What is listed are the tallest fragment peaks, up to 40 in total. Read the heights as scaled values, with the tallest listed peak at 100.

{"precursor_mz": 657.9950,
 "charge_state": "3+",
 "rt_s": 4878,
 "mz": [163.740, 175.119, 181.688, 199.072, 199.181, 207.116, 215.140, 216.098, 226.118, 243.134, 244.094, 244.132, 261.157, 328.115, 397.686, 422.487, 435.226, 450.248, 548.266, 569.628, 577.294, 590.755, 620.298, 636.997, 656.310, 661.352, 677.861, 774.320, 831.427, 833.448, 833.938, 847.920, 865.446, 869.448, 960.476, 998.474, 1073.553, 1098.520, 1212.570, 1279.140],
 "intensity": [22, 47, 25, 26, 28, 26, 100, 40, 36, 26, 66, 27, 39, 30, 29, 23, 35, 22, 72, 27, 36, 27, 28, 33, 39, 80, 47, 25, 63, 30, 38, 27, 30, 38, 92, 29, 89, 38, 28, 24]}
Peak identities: 215.14 [a2], 243.13 [b2], 244.13 [y2-NH3], 261.16 [y2], 435.23 [y8 2+], 548.27 [y5], 620.30 [y16 3+], 656.31 [b11 2+], 661.35 [y6], 677.86 [y12 2+], 869.45 [y8], 998.47 [y9]
Plausible peptides: {"LEM[Oxidation]DLKDLEAHIDTANK": "good, 90%"}
Theoretical neutral mass: 1970.9619 Da | Error: +0.6 ppm | Intensity explained: 35% | Backbone bonds with an ion: 8 of 16 | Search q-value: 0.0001 | Neutral mass: 1970.963 Da | Residues whose order the peaks leave open: M3-L5, K6-L8, A10-H11, D13-A15, N16-K17

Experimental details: Sampled organism(s): Mus musculus. The proteins had been digested by trypsin. Precursors were fragmented using HCD; instrument: Orbitrap Exploris 480.